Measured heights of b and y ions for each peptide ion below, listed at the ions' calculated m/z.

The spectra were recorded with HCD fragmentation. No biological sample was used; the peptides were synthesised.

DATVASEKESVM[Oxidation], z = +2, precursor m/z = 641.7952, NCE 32
166.053 778 y1
187.071 468 b2
265.122 154 y2
288.119 845 b3
352.154 51 y3
387.187 202 b4
458.225 84 b5
481.196 76 y4
545.257 271 b6
609.291 272 y5
738.334 185 y6
825.366 643 y7
896.403 999 y8
931.437 111 b9
995.471 224 y9
1018.469 71 b10
1096.519 34 y10

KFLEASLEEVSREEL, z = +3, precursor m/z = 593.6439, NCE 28
132.102 871 y1
459.750 63 b8++
518.297 115 b4
546.288 192 y4
589.334 154 b5
633.320 999 y5
676.366 471 b6
695.372 163 b12++
732.389 634 y6
759.894 309 b13++
789.451 457 b7
824.415 735 b14++
861.431 622 y7
918.493 257 b8
990.474 205 y8
1047.536 365 b9

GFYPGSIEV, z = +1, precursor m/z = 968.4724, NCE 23
368.160 36 b3
601.319 999 y6
609.267 85 b6
722.351 232 b7
764.383 195 y7
851.393 137 b8

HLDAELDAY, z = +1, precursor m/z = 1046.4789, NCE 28
251.150 570 b2
253.118 11 y2
366.177 330 b3
368.145 8 y3
437.214 345 b4
481.229 19 y4
566.257 904 b5
679.341 638 b6
794.368 999 b7
796.336 22 y7
865.405 789 b8
909.420 24 y8